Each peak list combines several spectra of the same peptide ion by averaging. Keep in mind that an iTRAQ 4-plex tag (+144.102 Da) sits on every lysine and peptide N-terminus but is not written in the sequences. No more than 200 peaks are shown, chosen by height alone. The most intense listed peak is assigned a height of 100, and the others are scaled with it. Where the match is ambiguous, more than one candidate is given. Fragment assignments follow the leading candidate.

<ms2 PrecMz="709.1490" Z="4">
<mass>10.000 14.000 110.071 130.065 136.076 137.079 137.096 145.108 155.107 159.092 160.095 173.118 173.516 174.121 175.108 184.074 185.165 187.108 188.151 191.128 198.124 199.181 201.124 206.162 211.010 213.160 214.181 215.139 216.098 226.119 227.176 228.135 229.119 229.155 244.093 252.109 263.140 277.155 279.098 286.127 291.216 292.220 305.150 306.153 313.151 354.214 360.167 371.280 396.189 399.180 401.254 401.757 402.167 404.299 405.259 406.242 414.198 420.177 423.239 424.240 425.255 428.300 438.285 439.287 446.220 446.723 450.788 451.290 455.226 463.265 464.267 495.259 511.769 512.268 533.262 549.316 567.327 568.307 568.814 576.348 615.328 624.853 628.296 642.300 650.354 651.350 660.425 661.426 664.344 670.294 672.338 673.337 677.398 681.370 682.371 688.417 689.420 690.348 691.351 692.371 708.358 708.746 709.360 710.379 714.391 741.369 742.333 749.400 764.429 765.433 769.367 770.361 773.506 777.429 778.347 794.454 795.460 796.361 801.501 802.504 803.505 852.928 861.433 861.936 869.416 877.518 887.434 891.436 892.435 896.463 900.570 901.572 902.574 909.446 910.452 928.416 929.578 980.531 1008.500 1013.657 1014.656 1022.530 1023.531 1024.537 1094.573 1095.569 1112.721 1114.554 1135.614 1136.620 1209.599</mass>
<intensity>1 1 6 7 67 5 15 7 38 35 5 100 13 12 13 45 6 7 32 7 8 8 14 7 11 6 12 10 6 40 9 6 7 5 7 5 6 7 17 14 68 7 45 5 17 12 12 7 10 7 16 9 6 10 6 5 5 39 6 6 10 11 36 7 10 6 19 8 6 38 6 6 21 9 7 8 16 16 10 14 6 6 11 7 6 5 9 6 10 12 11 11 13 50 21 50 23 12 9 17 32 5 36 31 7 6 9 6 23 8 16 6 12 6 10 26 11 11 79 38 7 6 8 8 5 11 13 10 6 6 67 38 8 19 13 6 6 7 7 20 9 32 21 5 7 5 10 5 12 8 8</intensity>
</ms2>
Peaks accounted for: y1 = 291.216; y2 = 438.285; y3 = 567.327; y4 = 681.370; y5 = 794.454; y6 = 980.531; y7 = 1094.573; y8 = 1209.599; y13++ = 861.433; b2 = 371.280; b3 = 428.300; b5 = 688.417; b6 = 801.501; b7 = 900.570; b8 = 1013.657; b9 = 1112.721; y3-H2O = 549.316; y4-NH3 = 664.344; y5-NH3 = 777.429; y13-NH3++ = 852.928; a5 = 660.425; a6 = 773.506; internal PQS = 313.151; internal PQST = 414.198; internal PQSTVD = 628.296; Imm-Y = 136.076; Imm-W = 159.092; intact tag = 145.108; Imm-Y M+1 = 137.079; Imm-W M+1 = 160.095; y1 M+1 = 292.220; y2 M+1 = 439.287; a5 M+1 = 661.426; y4 M+1 = 682.371; b5 M+1 = 689.420; y5 M+1 = 795.460; b6 M+1 = 802.504; b6 M+2 = 803.505; y13++ M+1 = 861.936; b7 M+1 = 901.572; b7 M+2 = 902.574; b8 M+1 = 1014.656; y7 M+1 = 1095.569
Best match: LIGPYLVIVPQSTVDNWLNEFK
Match confidence: confident
Mods: only the fixed ones | Elemental formula: C129[13C]6H209N29[15N]2O35 | Calculated monoisotopic mass: 2832.5669 Da | Share of listed intensity explained: 38% | Cleavages seen: 15 of 21 | Order taken from the database: L1-I2, P4-Y5, P10-V14

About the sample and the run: Material from Plasmodium falciparum was analysed. Note that fragmentation was by HCD.